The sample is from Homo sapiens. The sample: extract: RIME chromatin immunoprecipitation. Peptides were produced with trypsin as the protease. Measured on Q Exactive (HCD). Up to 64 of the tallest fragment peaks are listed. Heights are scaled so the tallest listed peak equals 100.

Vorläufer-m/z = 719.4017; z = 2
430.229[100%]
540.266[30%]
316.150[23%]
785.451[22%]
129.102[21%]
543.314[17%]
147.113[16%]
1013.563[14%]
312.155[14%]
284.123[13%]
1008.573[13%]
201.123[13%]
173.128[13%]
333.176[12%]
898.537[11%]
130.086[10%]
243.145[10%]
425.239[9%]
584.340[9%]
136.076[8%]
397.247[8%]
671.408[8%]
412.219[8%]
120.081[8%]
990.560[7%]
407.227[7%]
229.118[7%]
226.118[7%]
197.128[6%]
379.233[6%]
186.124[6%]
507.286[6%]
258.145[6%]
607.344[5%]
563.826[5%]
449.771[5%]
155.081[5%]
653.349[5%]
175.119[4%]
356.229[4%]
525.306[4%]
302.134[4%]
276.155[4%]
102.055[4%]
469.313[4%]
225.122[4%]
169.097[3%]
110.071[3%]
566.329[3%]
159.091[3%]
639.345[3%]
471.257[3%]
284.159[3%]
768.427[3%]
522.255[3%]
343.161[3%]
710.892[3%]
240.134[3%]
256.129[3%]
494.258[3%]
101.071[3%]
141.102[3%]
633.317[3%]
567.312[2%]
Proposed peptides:
#1 [Gln->pyro-Glu]-QLSLDINKLPGEK - confident
PTMs: cyclisation to pyroglutamate on the N-terminus; Theoretical neutral mass: 1436.7875 Da; Intensity explained: 85%; Backbone bonds with an ion: 11 of 12; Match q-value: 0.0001; Order not fixed by the main ion series: Q1-L2
Peak identities: 430.229 -> y4, 540.266 -> b5, 316.150 -> y3-NH3, 785.451 -> y7, 129.102 -> y1-H2O, 543.314 -> y5, 147.113 -> y1, 1013.563 -> y9, 312.155 -> b3, 284.123 -> internal PGE, 1008.573 -> b9, 201.123 -> internal LS, 173.128 -> internal LS-CO, 333.176 -> y3, 898.537 -> y8, 130.086 -> y1-NH3, 243.145 -> internal NK, 425.239 -> b4, 397.247 -> a4, 671.408 -> y6, 412.219 -> y4-H2O, 990.560 -> b9-H2O, 407.227 -> b4-H2O, 229.118 -> internal LD, 197.128 -> a2, 507.286 -> y9 2+, 258.145 -> y2-H2O, 607.344 -> y11 2+, 563.826 -> y10 2+, 449.771 -> y8 2+, 155.081 -> internal PG, 653.349 -> b6, 356.229 -> internal INK, 525.306 -> y5-H2O, 276.155 -> y2, 102.055 -> imm. E, 469.313 -> internal INKL, 225.122 -> b2, 471.257 -> internal DINK, 284.159 -> a3, 768.427 -> y7-NH3, 522.255 -> b5-H2O, 343.161 -> internal DIN, 710.892 -> prec-NH3 2+, 101.071 -> imm. Q